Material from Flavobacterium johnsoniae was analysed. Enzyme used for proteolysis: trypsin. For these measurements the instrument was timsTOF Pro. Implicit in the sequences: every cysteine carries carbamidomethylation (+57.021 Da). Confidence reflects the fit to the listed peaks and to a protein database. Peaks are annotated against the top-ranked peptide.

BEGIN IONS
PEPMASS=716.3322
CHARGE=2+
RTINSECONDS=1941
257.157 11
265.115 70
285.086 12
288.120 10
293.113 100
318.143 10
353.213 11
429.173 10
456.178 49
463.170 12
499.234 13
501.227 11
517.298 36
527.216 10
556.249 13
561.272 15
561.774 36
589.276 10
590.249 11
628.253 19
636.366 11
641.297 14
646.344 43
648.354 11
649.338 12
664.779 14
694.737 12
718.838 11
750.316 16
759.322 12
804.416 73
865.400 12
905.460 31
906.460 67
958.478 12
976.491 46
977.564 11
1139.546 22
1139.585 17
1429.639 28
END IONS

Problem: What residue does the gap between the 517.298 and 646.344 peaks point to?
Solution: For a gap of 129.046, the match is glutamate (E), with residue mass 129.043.

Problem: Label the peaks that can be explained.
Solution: 265.115 (a2); 288.120 (internal SAE); 293.113 (b2); 456.178 (b3); 517.298 (y4); 527.216 (b4); 561.272 (y10-H2O++); 561.774 (y10-NH3++); 628.253 (b5); 646.344 (y5); 804.416 (y7); 905.460 (y8); 958.478 (y9-H2O); 976.491 (y9); 1139.546 (y10)

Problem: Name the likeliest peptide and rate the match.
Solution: YEYATSAEELQK, probability 99%

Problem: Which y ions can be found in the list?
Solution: y4, y5, y7, y8, y9 and y10.

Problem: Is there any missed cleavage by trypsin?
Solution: No missed cleavages.